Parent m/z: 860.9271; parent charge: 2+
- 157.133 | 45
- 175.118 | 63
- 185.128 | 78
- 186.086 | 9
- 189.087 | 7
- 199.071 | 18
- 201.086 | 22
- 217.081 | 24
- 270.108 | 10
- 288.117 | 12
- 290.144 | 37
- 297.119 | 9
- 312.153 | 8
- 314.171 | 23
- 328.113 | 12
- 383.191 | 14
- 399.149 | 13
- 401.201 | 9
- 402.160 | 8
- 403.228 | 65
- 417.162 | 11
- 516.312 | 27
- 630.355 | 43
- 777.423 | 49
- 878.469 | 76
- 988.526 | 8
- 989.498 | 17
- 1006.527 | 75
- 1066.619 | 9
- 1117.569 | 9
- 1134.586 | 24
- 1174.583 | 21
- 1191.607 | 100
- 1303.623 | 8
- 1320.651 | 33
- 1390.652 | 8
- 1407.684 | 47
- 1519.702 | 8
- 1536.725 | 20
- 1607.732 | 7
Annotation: 175.118 y1, 290.144 y2, 403.228 y3, 516.312 y4, 630.355 y5, 777.423 y6, 878.469 y7, 1006.527 y8, 1134.586 y9, 1191.607 y10, 1320.651 y11, 1407.684 y12, 1536.725 y13, 185.128 b2, 314.171 b3, 401.201 b4, 988.526 y8-H2O, 989.498 y8-NH3, 1117.569 y9-NH3, 1174.583 y10-NH3, 1303.623 y11-NH3, 1390.652 y12-NH3, 1519.702 y13-NH3, 383.191 b4-H2O, 157.133 a2, 186.086 internal GQ, 189.087 internal ES-CO, 199.071 internal ES-H2O, 201.086 internal AE, 217.081 internal ES, 270.108 internal AES-H2O, 288.117 internal AES, 402.160 internal SEGQ, 417.162 internal AESE
Best hit: IAESEGQQTFNILDR
Confidence: 99%
Calculated monoisotopic mass: 1719.8428 Da; Explained intensity: 95%; Cleavages seen: 13 of 14; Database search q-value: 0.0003; Precursor neutral mass: 1719.840 Da; Order not shown by the fragments: I1-A2

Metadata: Field populations of the nitrogen-fixing cyanobacterium Trichodesmium were sampled over a diel cycle in the subtropical Atlantic to follow day-night oscillations of the proteome. Colonies were collected in biological triplicate at several time points, and the study asks how photosynthesis and nitrogen fixation can occur together during the day. The protease used was trypsin. Source instrument: Q Exactive HF.